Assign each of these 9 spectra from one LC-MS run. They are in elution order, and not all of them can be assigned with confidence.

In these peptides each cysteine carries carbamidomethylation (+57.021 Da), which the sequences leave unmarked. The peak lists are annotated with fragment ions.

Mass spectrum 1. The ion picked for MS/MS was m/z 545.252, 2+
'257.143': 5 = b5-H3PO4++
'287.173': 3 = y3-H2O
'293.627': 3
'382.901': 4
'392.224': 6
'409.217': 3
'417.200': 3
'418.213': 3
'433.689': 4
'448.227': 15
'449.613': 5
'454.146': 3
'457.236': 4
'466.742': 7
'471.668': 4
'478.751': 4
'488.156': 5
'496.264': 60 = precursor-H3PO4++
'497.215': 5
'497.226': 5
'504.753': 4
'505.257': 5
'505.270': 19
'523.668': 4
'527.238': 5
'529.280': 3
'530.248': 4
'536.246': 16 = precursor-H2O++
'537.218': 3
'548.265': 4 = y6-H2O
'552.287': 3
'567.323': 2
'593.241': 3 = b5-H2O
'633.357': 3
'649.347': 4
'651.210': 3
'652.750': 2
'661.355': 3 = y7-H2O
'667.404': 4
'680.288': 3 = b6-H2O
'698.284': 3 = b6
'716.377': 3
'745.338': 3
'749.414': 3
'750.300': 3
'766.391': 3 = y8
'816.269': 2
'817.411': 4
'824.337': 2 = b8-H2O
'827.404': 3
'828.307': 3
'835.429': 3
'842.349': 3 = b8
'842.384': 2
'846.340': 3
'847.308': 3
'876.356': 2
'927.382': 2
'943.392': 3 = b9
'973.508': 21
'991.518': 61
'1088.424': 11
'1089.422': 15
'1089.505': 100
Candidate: S(ph)RSLSSSGTK, probability 65% or SRSLS(ph)SSGTK, probability 15% or SRS(ph)LSSSGTK, probability 10%
The fragments leave the site open.
Protein: Eukaryotic translation initiation factor 2-alpha kinase 3 (EIF2AK3, Q9NZJ5) | Protein positions: 1092-1101 | Taxon: Homo sapiens | Observed mass: 1088.489 Da

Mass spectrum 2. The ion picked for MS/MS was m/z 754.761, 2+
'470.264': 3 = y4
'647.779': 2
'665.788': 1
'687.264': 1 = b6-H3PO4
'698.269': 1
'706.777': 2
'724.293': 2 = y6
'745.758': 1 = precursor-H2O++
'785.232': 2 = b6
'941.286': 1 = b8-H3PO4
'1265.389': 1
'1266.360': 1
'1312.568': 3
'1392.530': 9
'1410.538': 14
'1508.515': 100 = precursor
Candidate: GRS(ph)ECDSS(ph)PEPK, probability 45% or GRS(ph)ECDS(ph)SPEPK, probability 15%
The fragments leave the site open.
Observed mass: 1507.507 Da

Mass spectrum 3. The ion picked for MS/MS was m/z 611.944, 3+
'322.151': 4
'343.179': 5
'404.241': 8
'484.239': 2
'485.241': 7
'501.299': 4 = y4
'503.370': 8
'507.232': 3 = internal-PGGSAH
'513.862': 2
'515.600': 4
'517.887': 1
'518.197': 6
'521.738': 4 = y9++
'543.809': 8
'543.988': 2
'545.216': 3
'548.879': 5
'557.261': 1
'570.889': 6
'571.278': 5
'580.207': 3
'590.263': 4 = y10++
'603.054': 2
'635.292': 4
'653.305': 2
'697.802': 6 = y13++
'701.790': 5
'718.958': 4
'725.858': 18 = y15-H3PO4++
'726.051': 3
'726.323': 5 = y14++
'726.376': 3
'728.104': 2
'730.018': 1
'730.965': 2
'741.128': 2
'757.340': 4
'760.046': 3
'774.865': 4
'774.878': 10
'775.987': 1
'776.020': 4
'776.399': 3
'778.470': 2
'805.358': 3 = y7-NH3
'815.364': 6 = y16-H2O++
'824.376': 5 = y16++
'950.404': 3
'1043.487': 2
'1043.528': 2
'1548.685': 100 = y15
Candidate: GEVPGGSAHYGGPS(ph)PEKK, probability 60% or GEVPGGSAHY(ph)GGPSPEKK, probability 30%
The fragments leave the site open.
Protein: ATP-dependent DNA helicase Q5 (RECQL5, O94762) | Protein positions: 714-731 | Taxon: Homo sapiens | Observed mass: 1832.810 Da

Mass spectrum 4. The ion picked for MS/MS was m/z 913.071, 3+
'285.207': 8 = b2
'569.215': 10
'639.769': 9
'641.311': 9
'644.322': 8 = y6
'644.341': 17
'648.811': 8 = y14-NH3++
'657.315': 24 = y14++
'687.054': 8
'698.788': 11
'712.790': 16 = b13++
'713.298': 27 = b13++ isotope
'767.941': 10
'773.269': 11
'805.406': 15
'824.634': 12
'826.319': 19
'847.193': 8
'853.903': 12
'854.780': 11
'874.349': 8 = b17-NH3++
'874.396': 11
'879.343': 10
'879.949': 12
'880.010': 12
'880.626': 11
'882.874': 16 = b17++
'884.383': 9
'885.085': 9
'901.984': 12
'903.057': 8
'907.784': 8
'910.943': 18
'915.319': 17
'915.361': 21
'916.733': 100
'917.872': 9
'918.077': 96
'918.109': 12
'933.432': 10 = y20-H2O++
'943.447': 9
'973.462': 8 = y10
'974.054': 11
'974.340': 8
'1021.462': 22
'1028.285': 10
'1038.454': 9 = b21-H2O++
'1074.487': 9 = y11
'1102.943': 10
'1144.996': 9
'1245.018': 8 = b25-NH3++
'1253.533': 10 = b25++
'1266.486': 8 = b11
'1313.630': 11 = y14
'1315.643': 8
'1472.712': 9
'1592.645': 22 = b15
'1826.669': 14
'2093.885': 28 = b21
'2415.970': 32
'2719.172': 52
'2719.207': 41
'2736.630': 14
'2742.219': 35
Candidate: RKSEDGT(ph)PAEDGTPAATGGSQPPSMGR, probability 45% or RKSEDGTPAEDGT(ph)PAATGGSQPPSMGR, probability 25% or RKS(ph)EDGTPAEDGTPAATGGSQPPSMGR, probability 20%
The fragments leave the site open.
Protein: Myb-binding protein 1A (MYBBP1A, Q9BQG0) | Protein positions: 1184-1210 | Taxon: Homo sapiens | Observed mass: 2736.191 Da

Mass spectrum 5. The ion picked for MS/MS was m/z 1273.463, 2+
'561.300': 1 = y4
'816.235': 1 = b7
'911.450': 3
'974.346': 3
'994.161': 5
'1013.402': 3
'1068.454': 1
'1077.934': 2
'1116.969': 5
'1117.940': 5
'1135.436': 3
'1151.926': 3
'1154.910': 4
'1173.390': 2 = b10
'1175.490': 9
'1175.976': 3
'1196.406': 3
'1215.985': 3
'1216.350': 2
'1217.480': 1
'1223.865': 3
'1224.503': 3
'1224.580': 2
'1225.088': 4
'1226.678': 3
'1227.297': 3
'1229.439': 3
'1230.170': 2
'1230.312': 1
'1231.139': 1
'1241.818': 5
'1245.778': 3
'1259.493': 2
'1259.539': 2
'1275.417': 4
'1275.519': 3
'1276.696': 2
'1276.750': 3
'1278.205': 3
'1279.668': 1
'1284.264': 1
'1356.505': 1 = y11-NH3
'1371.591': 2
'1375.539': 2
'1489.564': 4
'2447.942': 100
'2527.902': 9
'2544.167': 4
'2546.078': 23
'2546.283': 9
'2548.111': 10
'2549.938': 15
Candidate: FS(ph)GEEGEIEDDES(ph)GTENREEK, probability 30% or FS(ph)GEEGEIEDDESGT(ph)ENREEK, probability 25%
The fragments leave the site open.
Observed mass: 2544.911 Da

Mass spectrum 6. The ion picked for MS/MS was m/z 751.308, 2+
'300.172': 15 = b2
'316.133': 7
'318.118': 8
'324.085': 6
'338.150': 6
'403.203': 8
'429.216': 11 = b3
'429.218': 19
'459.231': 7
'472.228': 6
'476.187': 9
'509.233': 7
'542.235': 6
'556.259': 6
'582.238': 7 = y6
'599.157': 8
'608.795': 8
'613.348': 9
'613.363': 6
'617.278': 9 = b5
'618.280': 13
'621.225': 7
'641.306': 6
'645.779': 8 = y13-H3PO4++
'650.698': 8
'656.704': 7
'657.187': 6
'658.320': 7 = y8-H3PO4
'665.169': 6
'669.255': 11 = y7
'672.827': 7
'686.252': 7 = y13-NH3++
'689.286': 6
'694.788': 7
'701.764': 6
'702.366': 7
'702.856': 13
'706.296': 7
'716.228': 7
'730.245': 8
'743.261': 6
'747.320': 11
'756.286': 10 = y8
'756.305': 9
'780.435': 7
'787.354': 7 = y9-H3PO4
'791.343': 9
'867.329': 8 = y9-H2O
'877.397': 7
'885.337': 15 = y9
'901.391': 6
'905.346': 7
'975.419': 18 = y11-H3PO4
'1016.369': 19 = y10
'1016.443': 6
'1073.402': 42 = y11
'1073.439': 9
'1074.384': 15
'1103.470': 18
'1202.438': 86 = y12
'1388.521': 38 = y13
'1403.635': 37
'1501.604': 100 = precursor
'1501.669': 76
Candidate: IWEGMESSGGS(ph)PGK, probability 90% or IWEGMESS(ph)GGSPGK, probability 5%
The fragments leave the site open.
Protein: Pleckstrin homology domain-containing family G member 3 (PLEKHG3, A1L390) | Protein positions: 817-830 | Taxon: Homo sapiens | Observed mass: 1500.601 Da

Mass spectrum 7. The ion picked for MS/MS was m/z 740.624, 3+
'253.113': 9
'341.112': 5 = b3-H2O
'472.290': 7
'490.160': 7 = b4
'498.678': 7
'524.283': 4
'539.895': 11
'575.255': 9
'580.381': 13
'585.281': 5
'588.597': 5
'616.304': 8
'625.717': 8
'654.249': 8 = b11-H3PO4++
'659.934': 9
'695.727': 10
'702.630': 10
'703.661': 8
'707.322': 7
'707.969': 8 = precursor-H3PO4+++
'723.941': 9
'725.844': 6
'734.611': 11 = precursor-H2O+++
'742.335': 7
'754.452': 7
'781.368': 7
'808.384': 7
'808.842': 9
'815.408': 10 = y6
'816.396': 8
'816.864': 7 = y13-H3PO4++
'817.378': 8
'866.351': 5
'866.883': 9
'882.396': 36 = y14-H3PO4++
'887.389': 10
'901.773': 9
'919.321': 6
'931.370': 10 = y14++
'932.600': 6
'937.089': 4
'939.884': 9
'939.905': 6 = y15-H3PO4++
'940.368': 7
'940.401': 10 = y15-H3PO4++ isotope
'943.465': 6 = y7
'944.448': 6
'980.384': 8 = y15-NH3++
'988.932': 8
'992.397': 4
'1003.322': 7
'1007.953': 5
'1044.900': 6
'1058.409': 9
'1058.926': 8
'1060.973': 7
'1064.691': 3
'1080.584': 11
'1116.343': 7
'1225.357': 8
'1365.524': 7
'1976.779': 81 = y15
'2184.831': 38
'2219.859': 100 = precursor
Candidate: DQDMDS(ph)DRAYQYQEFTK, probability 80% or DQDMDSDRAY(ph)QYQEFTK, probability 5%
The fragments leave the site open.
Protein: G patch domain-containing protein 2 (GPATCH2, Q9NW75) | Protein positions: 190-206 | Taxon: Homo sapiens | Observed mass: 2218.850 Da

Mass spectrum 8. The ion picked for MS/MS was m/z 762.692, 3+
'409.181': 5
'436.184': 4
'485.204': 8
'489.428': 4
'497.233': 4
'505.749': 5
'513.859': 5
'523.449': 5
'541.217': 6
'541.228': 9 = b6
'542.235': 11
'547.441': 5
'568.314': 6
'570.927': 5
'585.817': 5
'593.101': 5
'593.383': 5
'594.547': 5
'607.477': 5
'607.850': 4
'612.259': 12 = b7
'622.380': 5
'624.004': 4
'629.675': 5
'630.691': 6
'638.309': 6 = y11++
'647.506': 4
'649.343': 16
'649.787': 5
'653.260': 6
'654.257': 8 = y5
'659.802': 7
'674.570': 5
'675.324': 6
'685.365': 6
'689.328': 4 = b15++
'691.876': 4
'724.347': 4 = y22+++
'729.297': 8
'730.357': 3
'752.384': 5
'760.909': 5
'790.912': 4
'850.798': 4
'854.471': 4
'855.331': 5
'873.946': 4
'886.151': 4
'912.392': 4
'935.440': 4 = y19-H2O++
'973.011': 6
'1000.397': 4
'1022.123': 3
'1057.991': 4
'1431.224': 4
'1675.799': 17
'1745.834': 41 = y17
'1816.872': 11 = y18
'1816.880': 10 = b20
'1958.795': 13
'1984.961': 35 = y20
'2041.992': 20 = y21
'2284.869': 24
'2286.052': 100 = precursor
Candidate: DEGPAAAGDGLGRPLGPTPSQS(ph)R, probability 45% or DEGPAAAGDGLGRPLGPTPS(ph)QSR, probability 35% or DEGPAAAGDGLGRPLGPT(ph)PSQSR, probability 10%
The fragments leave the site open.
Protein: Solute carrier family 12 member 2 (SLC12A2, P55011) | Protein positions: 58-80 | Taxon: Homo sapiens | Observed mass: 2285.054 Da

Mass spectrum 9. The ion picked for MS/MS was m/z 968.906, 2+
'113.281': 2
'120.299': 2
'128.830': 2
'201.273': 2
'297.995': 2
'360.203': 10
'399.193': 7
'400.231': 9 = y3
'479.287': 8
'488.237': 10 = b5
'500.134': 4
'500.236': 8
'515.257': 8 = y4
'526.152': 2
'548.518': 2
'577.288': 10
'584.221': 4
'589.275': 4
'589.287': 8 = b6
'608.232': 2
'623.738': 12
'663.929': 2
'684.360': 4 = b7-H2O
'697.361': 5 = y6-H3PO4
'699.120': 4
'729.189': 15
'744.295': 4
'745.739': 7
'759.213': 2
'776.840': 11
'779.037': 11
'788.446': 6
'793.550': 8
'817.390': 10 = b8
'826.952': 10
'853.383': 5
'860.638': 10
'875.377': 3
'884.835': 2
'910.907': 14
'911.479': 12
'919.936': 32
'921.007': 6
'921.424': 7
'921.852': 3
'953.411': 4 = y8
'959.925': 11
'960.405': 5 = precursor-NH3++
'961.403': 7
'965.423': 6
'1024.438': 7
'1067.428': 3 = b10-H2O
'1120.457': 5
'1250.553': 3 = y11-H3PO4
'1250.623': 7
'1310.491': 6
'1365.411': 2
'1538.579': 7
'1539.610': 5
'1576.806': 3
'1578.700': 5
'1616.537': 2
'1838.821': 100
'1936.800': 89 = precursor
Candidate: SSLAETLDS(ph)TGS(ph)LDPQR, probability 75% or SSLAETLDS(ph)T(ph)GSLDPQR, probability 10%
The fragments leave the site open.
Protein: Solute carrier family 23 member 2 (SLC23A2, Q9UGH3) | Protein positions: 70-86 | Taxon: Homo sapiens | Observed mass: 1935.797 Da

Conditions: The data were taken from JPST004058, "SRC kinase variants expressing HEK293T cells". The origin of the sample is Homo sapiens. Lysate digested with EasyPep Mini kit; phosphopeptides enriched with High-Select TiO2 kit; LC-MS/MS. Recorded for this sample: strain: HEK293T; material: cell lysate; extract: TiO2 phosphopeptide enrichment. The digestion used trypsin.